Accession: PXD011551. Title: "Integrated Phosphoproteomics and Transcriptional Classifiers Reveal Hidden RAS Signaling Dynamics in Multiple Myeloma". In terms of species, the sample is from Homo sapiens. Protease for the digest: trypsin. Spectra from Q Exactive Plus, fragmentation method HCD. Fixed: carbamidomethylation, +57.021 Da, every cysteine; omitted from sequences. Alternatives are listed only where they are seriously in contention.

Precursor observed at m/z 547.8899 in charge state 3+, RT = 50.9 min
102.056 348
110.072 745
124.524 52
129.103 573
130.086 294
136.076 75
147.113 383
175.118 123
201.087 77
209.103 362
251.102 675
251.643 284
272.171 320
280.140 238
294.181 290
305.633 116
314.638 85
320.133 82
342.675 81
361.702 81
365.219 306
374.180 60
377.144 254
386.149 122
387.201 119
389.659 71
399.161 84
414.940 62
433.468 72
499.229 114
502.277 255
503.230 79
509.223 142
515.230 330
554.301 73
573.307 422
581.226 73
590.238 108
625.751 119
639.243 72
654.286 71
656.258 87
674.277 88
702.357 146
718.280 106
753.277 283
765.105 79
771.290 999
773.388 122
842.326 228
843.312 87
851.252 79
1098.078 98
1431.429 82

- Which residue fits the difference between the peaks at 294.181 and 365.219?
  It works out to 71.038, which fits alanine (A) (residue mass 71.037).

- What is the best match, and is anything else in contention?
  #1 EREDS(ph)GDAEAHAFK [99%]

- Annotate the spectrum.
  771.29	b7-H3PO4
110.07	immonium H
129.10	y1-H2O
147.11	y1
209.10	internal AH
102.06	a1
515.23	parent-H3PO4^3+
365.22	y3
130.09	y1-NH3
294.18	y2
251.64	y4^2+
502.28	y4
280.14	internal AHA
842.33	b8-H3PO4
702.36	y6
773.39	y7
386.15	b7-H3PO4^2+
625.75	b12-H3PO4^2+
387.20	y7^2+
590.24	b11-H3PO4^2+
656.26	b6-H3PO4
342.68	y6-H2O^2+
851.25	b7-H2O
201.09	internal AE

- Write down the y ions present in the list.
  y1, y2, y3, y4, y6 and y7.

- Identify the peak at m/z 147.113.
  m/z 147.113 is y1: the last residue (K), charge 1+.